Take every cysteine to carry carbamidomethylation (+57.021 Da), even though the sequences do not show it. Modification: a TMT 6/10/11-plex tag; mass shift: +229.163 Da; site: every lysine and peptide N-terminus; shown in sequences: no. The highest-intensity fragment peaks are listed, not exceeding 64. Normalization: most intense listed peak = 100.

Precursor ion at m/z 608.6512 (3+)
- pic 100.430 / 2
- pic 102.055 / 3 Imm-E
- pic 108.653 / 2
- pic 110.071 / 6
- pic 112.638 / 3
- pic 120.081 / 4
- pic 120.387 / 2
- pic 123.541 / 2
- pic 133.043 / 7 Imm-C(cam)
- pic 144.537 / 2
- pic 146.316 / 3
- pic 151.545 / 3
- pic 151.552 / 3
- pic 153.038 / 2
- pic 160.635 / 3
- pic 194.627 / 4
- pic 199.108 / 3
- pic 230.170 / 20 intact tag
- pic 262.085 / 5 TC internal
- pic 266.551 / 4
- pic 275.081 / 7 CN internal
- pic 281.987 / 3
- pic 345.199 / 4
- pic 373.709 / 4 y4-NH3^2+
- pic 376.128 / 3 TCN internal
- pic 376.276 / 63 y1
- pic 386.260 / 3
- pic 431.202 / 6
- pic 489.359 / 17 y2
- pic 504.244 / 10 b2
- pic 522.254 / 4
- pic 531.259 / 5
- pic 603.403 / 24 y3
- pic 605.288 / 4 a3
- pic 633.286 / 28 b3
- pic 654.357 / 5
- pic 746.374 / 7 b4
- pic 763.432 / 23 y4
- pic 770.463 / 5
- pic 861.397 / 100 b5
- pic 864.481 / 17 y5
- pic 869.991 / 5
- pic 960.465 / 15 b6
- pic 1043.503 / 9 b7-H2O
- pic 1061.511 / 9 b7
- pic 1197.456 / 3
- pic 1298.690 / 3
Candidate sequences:
1. NCELDVTCNIK - 99%
Mods: only the fixed ones | Molecular formula: C70[13C]8H132N18[15N]2O25S2 | Calculated mass: 1822.9323 Da | Intensity explained: 80% | Bond coverage: 9 of 10 | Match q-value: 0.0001 | Protein: Coagulation factor IX (F9, Q6SA95) | Location: 127-137 | Order taken from the database: N1-C2

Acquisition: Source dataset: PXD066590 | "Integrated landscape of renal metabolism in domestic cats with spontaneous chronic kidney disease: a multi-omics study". Source species: Felis catus. The sample: material: kidney medulla. The peptides come from proteins digested with trypsin. Instrument for these spectra: Orbitrap Fusion Lumos.